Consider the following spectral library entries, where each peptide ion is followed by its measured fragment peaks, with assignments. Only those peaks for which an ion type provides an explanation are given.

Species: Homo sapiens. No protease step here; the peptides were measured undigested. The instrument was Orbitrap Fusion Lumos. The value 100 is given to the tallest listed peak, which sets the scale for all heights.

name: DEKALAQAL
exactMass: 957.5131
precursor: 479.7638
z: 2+
ions:
  - [101.071, 15, "imm(Q)"]
  - [132.102, 65, "y1"]
  - [200.103, 22, "internal AQ"]
  - [203.139, 72, "y2"]
  - [217.082, 18, "a2"]
  - [245.077, 16, "b2"]
  - [271.141, 7, "internal AQA"]
  - [313.188, 10, "y3-H2O"]
  - [373.173, 6, "b3"]
  - [384.225, 6, "y4-H2O"]
  - [384.262, 10, "internal KALA"]
  - [426.199, 16, "b4-H2O"]
  - [444.210, 24, "b4"]
  - [557.295, 49, "b5"]
  - [628.332, 90, "b6"]
  - [714.453, 14, "y7"]
  - [739.365, 38, "b7-NH3"]
  - [756.391, 100, "b7"]
  - [809.417, 7, "b8-H2O"]
  - [810.402, 13, "b8-NH3"]
  - [827.428, 37, "b8"]
How sure: confident

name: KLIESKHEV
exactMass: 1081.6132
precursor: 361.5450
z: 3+
ions:
  - [102.055, 27, "imm(E)"]
  - [110.072, 30, "imm(H)"]
  - [118.087, 21, "y1"]
  - [199.181, 82, "internal LI-CO"]
  - [215.140, 10, "internal IE-CO"]
  - [225.161, 32, "b2-NH3"]
  - [227.176, 19, "internal LI"]
  - [229.119, 32, "y2-H2O"]
  - [242.187, 6, "b2"]
  - [243.135, 9, "internal IE"]
  - [267.110, 26, "internal HE"]
  - [335.184, 13, "internal SKH-H2O"]
  - [337.261, 6, "b3-H2O"]
  - [338.245, 13, "b3-NH3"]
  - [353.195, 8, "internal SKH"]
  - [355.272, 11, "b3"]
  - [384.189, 74, "y3"]
  - [467.288, 10, "b4-NH3"]
  - [482.237, 33, "internal ESKH"]
  - [512.284, 13, "y4"]
  - [581.306, 18, "y5-H2O"]
  - [599.317, 76, "y5"]
  - [682.416, 7, "b6-NH3"]
  - [699.442, 6, "b6"]
  - [710.349, 66, "y6-H2O"]
  - [728.360, 100, "y6"]
  - [819.474, 14, "b7-NH3"]
  - [823.433, 6, "y7-H2O"]
  - [841.444, 66, "y7"]
  - [936.517, 6, "y8-H2O"]
  - [948.517, 10, "b8-NH3"]
  - [954.528, 21, "y8"]
How sure: confident

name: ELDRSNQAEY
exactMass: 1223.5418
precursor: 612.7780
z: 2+
ions:
  - [101.071, 3, "imm(Q)"]
  - [102.055, 9, "a1"]
  - [136.076, 13, "imm(Y)"]
  - [173.093, 3, "internal AE-CO"]
  - [182.082, 29, "y1"]
  - [201.088, 12, "internal AE"]
  - [215.140, 7, "a2"]
  - [243.135, 2, "b2"]
  - [293.114, 38, "y2-H2O"]
  - [311.125, 6, "y2"]
  - [382.162, 2, "y3"]
  - [448.716, 4, "b8-H2O 2+"]
  - [496.253, 7, "b4-H2O"]
  - [514.264, 3, "b4"]
  - [583.286, 3, "b5-H2O"]
  - [601.297, 2, "b5"]
  - [697.329, 26, "b6-H2O"]
  - [715.340, 13, "b6"]
  - [815.404, 14, "a7"]
  - [825.388, 41, "b7-H2O"]
  - [826.369, 3, "b7-NH3"]
  - [843.398, 70, "b7"]
  - [867.398, 2, "y7"]
  - [886.441, 33, "a8"]
  - [896.425, 18, "b8-H2O"]
  - [897.409, 9, "b8-NH3"]
  - [914.436, 100, "b8"]
  - [982.426, 13, "y8"]
  - [1015.483, 10, "a9"]
  - [1025.467, 9, "b9-H2O"]
  - [1026.460, 10, "b9-NH3"]
  - [1043.478, 88, "b9"]
  - [1095.509, 3, "y9"]
How sure: confident

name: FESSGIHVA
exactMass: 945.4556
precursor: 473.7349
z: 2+
ions:
  - [102.055, 8, "imm(E)"]
  - [110.072, 15, "imm(H)"]
  - [120.081, 100, "imm(F)"]
  - [249.124, 87, "a2"]
  - [277.119, 37, "b2"]
  - [326.183, 30, "y3"]
  - [395.205, 5, "internal SGIH"]
  - [496.290, 9, "y5"]
  - [583.322, 10, "y6"]
  - [670.355, 95, "y7"]
  - [781.387, 13, "y8-H2O"]
  - [799.398, 27, "y8"]
How sure: confident